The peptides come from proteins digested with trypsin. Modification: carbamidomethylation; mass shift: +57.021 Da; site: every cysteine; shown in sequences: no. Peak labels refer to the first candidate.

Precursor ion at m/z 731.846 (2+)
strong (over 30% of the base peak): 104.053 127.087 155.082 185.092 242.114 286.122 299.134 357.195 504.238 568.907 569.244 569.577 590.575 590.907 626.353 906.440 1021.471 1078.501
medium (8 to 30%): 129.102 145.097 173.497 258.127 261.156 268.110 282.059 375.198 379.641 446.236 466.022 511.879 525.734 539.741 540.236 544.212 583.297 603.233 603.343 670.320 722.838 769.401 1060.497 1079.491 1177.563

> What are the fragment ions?
261.156 = y2+ +NK, 375.198 = y3+ +N, 446.236 = y4+ +A, 583.297 = y5+ +H, 670.320 = y6+ +S, 769.401 = y7+ +V, 906.440 = y8+ +H, 1021.471 = y9+ +N[Deamidated], 1078.501 = y10+ +G, 1177.563 = y11+ +V, 155.082 = b2+ +GP, 286.122 = b3+ +M, 129.102 = y1-H2O+, 1060.497 = y10-H2O+, 268.110 = b3-H2O+, 127.087 = a2+, 258.127 = a3+, 722.838 = precursor-H2O++, 104.053 = imm. M

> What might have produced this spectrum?
GPMVGN[Deamidated]HVSHANNK
Match probability: 98%
Other candidates: nothing close